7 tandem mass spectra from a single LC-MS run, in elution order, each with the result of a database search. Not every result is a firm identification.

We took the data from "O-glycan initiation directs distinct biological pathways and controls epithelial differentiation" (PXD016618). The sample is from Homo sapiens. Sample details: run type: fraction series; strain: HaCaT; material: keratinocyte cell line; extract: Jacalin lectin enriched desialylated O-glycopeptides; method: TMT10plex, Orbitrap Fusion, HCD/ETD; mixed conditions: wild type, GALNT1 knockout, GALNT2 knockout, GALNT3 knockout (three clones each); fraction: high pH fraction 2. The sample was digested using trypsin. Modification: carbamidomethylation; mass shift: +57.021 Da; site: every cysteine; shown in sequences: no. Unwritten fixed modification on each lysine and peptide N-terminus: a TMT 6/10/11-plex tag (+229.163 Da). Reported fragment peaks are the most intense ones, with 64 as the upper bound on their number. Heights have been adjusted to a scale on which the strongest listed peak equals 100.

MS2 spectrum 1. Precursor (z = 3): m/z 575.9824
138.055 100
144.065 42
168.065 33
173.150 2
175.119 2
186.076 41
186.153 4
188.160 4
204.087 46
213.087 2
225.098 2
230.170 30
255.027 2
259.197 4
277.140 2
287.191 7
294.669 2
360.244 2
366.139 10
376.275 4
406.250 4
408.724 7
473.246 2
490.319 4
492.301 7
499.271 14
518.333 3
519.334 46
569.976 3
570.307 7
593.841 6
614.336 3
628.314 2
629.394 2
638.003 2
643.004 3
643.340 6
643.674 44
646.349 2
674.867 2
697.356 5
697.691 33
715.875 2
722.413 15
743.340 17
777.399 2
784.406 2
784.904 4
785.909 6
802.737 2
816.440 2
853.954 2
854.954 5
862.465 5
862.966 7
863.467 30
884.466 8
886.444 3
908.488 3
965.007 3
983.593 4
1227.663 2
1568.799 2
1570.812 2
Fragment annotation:
mz,ion
376.275,y1
490.319,y2
983.593,y6
492.301,y6^2
1227.663,y8
614.336,y8^2
287.191,b1
499.271,b3
628.314,b4
743.340,b5
629.394,y3-17
259.197,a1
569.976,p-18^3
570.307,p-17^3
863.467,p^2
230.170,whole tag
Possible identities:
  GPDEDLSHRNK - medium

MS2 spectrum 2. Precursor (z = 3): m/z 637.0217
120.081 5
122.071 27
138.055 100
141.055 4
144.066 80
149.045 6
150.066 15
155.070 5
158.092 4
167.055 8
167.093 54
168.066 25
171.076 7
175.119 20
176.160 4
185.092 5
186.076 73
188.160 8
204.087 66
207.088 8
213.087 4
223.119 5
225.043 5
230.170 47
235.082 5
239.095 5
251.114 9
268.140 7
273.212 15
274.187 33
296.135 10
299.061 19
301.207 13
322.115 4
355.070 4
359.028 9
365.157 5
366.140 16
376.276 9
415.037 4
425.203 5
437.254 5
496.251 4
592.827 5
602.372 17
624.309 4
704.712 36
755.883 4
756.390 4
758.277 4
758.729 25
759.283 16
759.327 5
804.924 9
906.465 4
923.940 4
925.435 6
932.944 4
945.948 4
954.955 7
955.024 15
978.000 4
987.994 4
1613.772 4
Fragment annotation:
mz,ion
376.276,y1
602.372,y3
437.254,y5^2
592.827,y8^2
804.924,y12^2
301.207,b1
273.212,a1
955.024,p^2
230.170,whole tag
Possible identities:
  APPTEVPDRDPEK - low

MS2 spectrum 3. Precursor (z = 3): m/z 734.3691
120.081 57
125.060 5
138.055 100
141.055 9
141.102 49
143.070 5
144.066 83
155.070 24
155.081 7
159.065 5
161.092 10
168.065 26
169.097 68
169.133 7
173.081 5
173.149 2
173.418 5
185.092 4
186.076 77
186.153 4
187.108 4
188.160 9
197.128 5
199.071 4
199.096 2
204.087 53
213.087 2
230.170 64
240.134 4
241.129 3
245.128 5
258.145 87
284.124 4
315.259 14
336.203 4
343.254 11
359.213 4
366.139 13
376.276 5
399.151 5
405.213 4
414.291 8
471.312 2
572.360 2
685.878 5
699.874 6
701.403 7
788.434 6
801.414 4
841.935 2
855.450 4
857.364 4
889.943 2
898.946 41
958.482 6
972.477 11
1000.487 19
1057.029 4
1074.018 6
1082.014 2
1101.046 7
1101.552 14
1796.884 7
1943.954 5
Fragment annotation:
mz,ion
161.092,y2
258.145,y3
405.213,y4
343.254,b1
414.291,b2
471.312,b3
572.360,b4
701.403,b5
788.434,b6
699.874,b11^2
1796.884,b15
898.946,b15^2
1943.954,b16
972.477,b16^2
240.134,y3-18
889.943,b15-18^2
315.259,a1
1101.046,p^2
284.124,int. EPG
399.151,int. PGED
120.081,imm. F
230.170,whole tag
1101.552,p^2 iso1
Possible identities:
  LAGTESPVREEPGEDFPAA - high

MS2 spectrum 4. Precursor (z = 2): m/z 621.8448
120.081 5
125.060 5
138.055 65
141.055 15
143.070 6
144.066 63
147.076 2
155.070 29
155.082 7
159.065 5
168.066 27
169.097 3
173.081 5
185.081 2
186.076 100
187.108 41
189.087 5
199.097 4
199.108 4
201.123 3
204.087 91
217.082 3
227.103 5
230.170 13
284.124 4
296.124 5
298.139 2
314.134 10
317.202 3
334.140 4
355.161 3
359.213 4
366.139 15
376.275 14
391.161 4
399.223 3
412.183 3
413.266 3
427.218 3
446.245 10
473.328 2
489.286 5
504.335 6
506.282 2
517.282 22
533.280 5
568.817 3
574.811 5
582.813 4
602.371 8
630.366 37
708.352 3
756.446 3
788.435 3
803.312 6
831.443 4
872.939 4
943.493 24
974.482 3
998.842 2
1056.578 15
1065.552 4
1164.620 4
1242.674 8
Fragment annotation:
mz,ion
187.108,y2
317.202,b1
446.245,b2
517.282,b3
630.366,b4
943.493,b7
1056.578,b8
169.097,y2-18
489.286,a3
602.371,a4
1242.674,p
296.124,int. PTD-18
314.134,int. PTD
427.218,int. LPTD
230.170,whole tag
Possible identities:
  SEALPTDLPA - high

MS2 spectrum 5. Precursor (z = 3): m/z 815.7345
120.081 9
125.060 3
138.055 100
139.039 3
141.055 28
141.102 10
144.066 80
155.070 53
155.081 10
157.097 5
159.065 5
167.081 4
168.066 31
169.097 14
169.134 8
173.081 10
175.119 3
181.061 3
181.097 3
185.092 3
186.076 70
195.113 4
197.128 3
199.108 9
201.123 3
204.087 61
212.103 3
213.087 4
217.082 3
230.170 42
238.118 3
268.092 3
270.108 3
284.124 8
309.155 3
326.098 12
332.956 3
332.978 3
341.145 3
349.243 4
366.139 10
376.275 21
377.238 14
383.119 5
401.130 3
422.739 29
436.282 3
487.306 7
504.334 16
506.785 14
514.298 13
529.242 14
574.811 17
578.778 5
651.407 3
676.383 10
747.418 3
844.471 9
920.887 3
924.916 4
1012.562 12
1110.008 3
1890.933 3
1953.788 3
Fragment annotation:
mz,ion
376.275,y1
504.334,y2
676.383,y4
747.418,y5
844.471,y6
422.739,y6^2
1012.562,y8
506.785,y8^2
377.238,b1
514.298,b2
487.306,y2-17
349.243,a1
120.081,imm. F
230.170,whole tag
Possible identities:
  FHPDT[+79.9663]DDVPVPAPAGDQK selected as M+1 - fairly high

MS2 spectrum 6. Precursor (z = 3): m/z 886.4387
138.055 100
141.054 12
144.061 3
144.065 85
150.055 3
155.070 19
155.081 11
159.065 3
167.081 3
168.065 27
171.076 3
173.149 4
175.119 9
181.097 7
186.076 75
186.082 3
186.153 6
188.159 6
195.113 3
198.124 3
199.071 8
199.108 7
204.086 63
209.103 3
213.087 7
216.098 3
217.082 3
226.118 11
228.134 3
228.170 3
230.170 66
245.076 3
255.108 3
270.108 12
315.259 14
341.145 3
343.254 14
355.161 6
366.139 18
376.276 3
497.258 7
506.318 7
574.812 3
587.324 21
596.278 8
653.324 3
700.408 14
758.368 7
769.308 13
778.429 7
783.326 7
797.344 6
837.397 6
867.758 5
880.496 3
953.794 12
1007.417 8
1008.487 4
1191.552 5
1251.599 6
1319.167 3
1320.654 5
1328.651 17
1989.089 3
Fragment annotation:
mz,ion
175.119,y1
497.258,y4
837.397,y7
1191.552,y10
596.278,y10^2
343.254,b1
587.324,b3
700.408,b4
880.496,b6-18
315.259,a1
230.170,whole tag
Possible identities:
  LEDLPTVEAPGDPQEPQN[+0.9840]NAHR - medium
  LEDLPTVEAPGDPQEPQ[+0.9840]NNAHR - very low

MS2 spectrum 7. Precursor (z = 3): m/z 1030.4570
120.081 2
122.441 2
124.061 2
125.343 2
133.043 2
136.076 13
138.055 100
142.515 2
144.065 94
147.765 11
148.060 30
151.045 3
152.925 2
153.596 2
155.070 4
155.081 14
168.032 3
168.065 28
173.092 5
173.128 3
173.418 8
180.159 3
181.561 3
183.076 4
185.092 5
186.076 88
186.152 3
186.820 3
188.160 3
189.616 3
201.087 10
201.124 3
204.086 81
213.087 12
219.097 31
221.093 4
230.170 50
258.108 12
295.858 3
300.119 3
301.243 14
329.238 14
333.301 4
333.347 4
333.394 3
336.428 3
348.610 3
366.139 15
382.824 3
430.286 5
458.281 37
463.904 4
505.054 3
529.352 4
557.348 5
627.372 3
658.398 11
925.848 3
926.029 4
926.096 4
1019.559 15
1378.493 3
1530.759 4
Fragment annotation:
mz,ion
148.060,y1
219.097,y2
329.238,b1
458.281,b2
557.348,b3
658.398,b4
1019.559,b7
201.087,y2-18
301.243,a1
430.286,a2
529.352,a3
258.108,int. GAE
300.119,int. PDS
120.081,imm. F
133.043,imm. C(cam)
136.076,imm. Y
230.170,whole tag
Possible identities:
  VEVTVFDPDSLDPDRCESCYGAEAE - fairly high